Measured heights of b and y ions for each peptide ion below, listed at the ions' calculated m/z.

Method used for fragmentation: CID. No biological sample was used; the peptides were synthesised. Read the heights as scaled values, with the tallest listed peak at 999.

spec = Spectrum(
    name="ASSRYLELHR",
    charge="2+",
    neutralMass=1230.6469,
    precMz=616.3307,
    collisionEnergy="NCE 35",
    MZ=np.array([175.119, 312.178, 402.210, 404.203, 425.262, 460.745, 493.780, 529.275, 537.296, 554.305, 565.273, 580.812, 667.389, 678.357, 807.400, 830.452, 920.484, 1057.542]),
    intensity=np.array([119, 104, 134, 15, 731, 30, 45, 253, 89, 179, 45, 60, 179, 75, 999, 447, 313, 984]),
    assignment=["y1+", "y2+", "b4+", "b7++", "y3+", "b8++", "y7++", "b9++", "y8++", "y4+", "b5+", "y9++", "y5+", "b6+", "b7+", "y6+", "b8+", "b9+"]
)

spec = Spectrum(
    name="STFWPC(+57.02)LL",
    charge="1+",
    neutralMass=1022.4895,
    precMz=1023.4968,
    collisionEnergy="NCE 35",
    MZ=np.array([405.217, 502.269, 522.235, 619.287, 688.349, 779.318, 835.417, 892.402]),
    intensity=np.array([10, 999, 10, 20, 230, 50, 110, 430]),
    assignment=["y3+", "y4+", "b4+", "b5+", "y5+", "b6+", "y6+", "b7+"]
)

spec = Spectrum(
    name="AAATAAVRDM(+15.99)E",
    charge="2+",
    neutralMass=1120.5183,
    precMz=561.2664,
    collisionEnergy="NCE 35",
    MZ=np.array([214.119, 295.096, 315.166, 368.668, 386.203, 404.187, 410.123, 414.222, 454.711, 457.241, 487.740, 490.229, 525.748, 566.224, 665.292, 712.410, 736.329, 807.367, 827.437, 908.414, 974.472, 979.451]),
    intensity=np.array([50, 60, 160, 320, 290, 20, 210, 40, 120, 290, 430, 340, 20, 110, 839, 340, 999, 519, 110, 260, 90, 90]),
    assignment=["b3+", "y2+", "b4+", "y6++", "b5+", "y7++", "y3+", "b9++", "y8++", "b6+", "b10++", "y9++", "y10++", "y4+", "y5+", "b8+", "y6+", "y7+", "b9+", "y8+", "b10+", "y9+"]
)

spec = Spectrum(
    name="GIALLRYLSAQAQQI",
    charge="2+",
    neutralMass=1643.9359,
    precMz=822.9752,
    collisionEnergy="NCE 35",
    MZ=np.array([242.150, 260.160, 355.234, 388.219, 459.256, 468.318, 587.315, 593.851, 624.419, 629.369, 658.352, 693.399, 702.404, 737.922, 745.384, 757.428, 787.482, 794.464, 858.468, 900.567, 987.599, 1021.531, 1058.636, 1177.632, 1186.694, 1257.731, 1290.716, 1385.790]),
    intensity=np.array([40, 50, 10, 50, 120, 20, 310, 20, 100, 30, 180, 60, 60, 20, 430, 669, 80, 10, 40, 999, 350, 60, 739, 50, 519, 240, 20, 230]),
    assignment=["b3+", "y2+", "b4+", "y3+", "y4+", "b5+", "y5+", "b11++", "b6+", "b12++", "y6+", "b13++", "y12++", "y13++", "y7+", "b14++", "b7+", "y14++", "y8+", "b8+", "b9+", "y9+", "b10+", "y10+", "b11+", "b12+", "y11+", "b13+"]
)

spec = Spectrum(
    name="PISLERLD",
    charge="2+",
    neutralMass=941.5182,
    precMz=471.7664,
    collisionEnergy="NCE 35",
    MZ=np.array([211.144, 298.176, 348.706, 403.230, 405.248, 411.260, 532.273, 645.357, 696.404, 732.389, 845.473]),
    intensity=np.array([190, 50, 40, 40, 90, 60, 90, 90, 20, 999, 60]),
    assignment=["b2+", "b3+", "b6++", "y3+", "b7++", "b4+", "y4+", "y5+", "b6+", "y6+", "y7+"]
)

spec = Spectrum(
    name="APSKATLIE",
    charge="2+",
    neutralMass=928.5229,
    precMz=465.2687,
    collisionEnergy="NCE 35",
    MZ=np.array([148.060, 169.097, 228.134, 256.129, 261.145, 335.200, 374.229, 381.224, 384.224, 391.742, 429.750, 455.261, 475.276, 546.313, 556.309, 669.393, 674.408, 761.440, 782.477, 858.493]),
    intensity=np.array([270, 70, 10, 10, 240, 30, 70, 20, 80, 470, 679, 30, 30, 40, 80, 410, 20, 230, 999, 20]),
    assignment=["y1+", "b2+", "b5++", "b3+", "y2+", "b7++", "y3+", "y7++", "b4+", "b8++", "y8++", "b5+", "y4+", "y5+", "b6+", "b7+", "y6+", "y7+", "b8+", "y8+"]
)

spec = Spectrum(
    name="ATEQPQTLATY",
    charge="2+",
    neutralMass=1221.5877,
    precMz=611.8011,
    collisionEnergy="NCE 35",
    MZ=np.array([182.081, 283.129, 302.135, 354.166, 430.193, 467.250, 527.246, 568.298, 655.305, 696.356, 756.352, 793.409, 869.436, 921.468, 940.473, 1041.521]),
    intensity=np.array([140, 380, 50, 250, 559, 230, 30, 290, 220, 20, 310, 999, 420, 40, 430, 340]),
    assignment=["y1+", "y2+", "b3+", "y3+", "b4+", "y4+", "b5+", "y5+", "b6+", "y6+", "b7+", "y7+", "b8+", "y8+", "b9+", "b10+"]
)

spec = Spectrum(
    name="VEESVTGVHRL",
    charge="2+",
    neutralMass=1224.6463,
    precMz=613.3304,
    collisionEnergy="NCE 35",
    MZ=np.array([229.118, 288.203, 341.703, 358.161, 391.238, 425.262, 434.754, 445.193, 469.733, 499.275, 524.330, 544.261, 547.783, 563.796, 581.352, 645.309, 682.399, 781.468, 801.399, 868.500, 938.458, 997.543]),
    intensity=np.array([160, 160, 30, 130, 10, 430, 20, 150, 10, 280, 90, 70, 539, 230, 939, 30, 999, 80, 10, 180, 120, 200]),
    assignment=["b2+", "y2+", "y6++", "b3+", "y7++", "y3+", "y8++", "b4+", "b9++", "y9++", "y4+", "b5+", "b10++", "y10++", "y5+", "b6+", "y6+", "y7+", "b8+", "y8+", "b9+", "y9+"]
)

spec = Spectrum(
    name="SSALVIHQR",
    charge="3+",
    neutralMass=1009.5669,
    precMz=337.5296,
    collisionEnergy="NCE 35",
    MZ=np.array([175.119, 277.164, 303.178, 326.698, 383.240, 418.735, 440.236, 462.275]),
    intensity=np.array([179, 13, 38, 90, 154, 999, 26, 192]),
    assignment=["y1+", "y4++", "y2+", "y5++", "y6++", "b8++", "y3+", "y8++"]
)

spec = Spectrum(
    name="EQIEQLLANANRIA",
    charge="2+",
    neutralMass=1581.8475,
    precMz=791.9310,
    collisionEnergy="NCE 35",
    MZ=np.array([258.108, 359.240, 371.193, 473.283, 500.235, 544.320, 606.838, 628.294, 658.363, 663.380, 727.410, 729.400, 741.378, 747.407, 842.484, 854.462, 925.499, 955.568, 1039.542, 1083.627, 1110.579, 1212.670, 1224.622, 1325.754]),
    intensity=np.array([30, 80, 70, 350, 30, 280, 20, 60, 769, 50, 40, 999, 200, 60, 729, 320, 260, 320, 80, 220, 200, 170, 70, 80]),
    assignment=["b2+", "y3+", "b3+", "y4+", "b4+", "y5+", "y11++", "b5+", "y6+", "y12++", "y13++", "y7+", "b6+", "b13++", "y8+", "b7+", "b8+", "y9+", "b9+", "y10+", "b10+", "y11+", "b11+", "y12+"]
)

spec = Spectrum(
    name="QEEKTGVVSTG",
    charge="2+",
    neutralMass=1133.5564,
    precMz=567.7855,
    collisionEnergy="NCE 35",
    MZ=np.array([264.119, 363.187, 462.256, 479.746, 503.756, 515.246, 519.277, 530.269, 620.325, 673.315, 748.420, 772.384, 871.452, 877.463, 958.484]),
    intensity=np.array([363, 272, 454, 182, 182, 182, 454, 999, 182, 91, 91, 182, 454, 272, 182]),
    assignment=["y3+", "y4+", "y5+", "b9++", "y10++", "b4+", "y6+", "b10++", "y7+", "b6+", "y8+", "b7+", "b8+", "y9+", "b9+"]
)

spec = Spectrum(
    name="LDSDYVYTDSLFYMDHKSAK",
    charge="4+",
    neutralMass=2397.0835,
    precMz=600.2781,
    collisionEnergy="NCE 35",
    MZ=np.array([229.118, 285.672, 316.150, 408.705, 413.878, 431.177, 442.889, 481.231, 490.237, 514.913, 563.771, 569.268, 570.336, 594.241, 620.313, 656.645, 663.829, 693.309, 694.987, 721.343, 723.998, 751.333, 762.340, 771.867, 816.403, 853.398, 856.372, 902.932, 984.464]),
    intensity=np.array([80, 20, 20, 10, 10, 30, 10, 50, 30, 140, 180, 360, 290, 70, 60, 70, 130, 250, 40, 290, 190, 20, 100, 609, 20, 999, 60, 80, 50]),
    assignment=["b2+", "y5++", "b3+", "y7++", "y10+++", "b4+", "y11+++", "y12+++", "y8++", "y13+++", "y9++", "y14+++", "y5+", "b5+", "y10++", "y16+++", "y11++", "b6+", "y17+++", "y12++", "y18+++", "b19+++", "y19+++", "y13++", "y7+", "y14++", "b7+", "y15++", "y16++"]
)

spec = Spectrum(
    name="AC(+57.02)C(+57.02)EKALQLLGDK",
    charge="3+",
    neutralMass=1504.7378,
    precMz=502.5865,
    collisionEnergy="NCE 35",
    MZ=np.array([232.075, 262.140, 319.161, 337.198, 360.644, 392.106, 393.740, 417.186, 432.245, 481.215, 493.306, 521.148, 537.757, 545.329, 557.827, 594.299, 622.810, 637.842, 649.243, 673.388, 680.323, 717.858, 720.280, 786.472, 833.364, 857.509, 961.423]),
    intensity=np.array([80, 10, 80, 20, 20, 20, 20, 80, 120, 100, 230, 50, 70, 160, 70, 50, 40, 999, 30, 130, 20, 80, 70, 20, 40, 20, 10]),
    assignment=["b2+", "y2+", "y3+", "y6++", "b6++", "b3+", "y7++", "b7++", "y4+", "b8++", "y9++", "b4+", "b9++", "y5+", "y10++", "b10++", "b11++", "y11++", "b5+", "y6+", "b12++", "y12++", "b6+", "y7+", "b7+", "y8+", "b8+"]
)